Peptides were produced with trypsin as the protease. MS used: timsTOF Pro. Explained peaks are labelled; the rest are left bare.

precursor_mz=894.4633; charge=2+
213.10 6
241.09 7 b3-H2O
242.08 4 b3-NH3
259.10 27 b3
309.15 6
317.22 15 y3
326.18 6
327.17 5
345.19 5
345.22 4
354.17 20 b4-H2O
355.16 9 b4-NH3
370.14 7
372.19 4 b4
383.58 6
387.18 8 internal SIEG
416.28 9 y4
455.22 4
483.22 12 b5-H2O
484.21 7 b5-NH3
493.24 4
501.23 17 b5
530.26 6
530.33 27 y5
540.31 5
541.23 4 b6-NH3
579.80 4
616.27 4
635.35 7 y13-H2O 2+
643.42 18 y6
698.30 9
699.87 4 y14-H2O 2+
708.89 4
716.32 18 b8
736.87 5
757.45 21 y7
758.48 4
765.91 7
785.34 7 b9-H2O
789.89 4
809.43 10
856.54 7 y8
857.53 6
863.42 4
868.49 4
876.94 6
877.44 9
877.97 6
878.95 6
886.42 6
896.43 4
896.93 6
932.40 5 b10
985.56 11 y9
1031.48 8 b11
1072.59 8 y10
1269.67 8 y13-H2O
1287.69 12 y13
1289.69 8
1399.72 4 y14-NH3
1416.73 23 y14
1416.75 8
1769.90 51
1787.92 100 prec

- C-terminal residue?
  That is lysine (K).

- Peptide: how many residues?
  Its length is 18 residues.

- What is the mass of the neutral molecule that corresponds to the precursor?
  Take the m/z, subtract 1.00728, multiply what remains by 2, and you get 1786.912 Da.

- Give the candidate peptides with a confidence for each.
  GNSIEGGTSEVNLNVVAK
Match confidence: high, 99%
Other possibilities: none found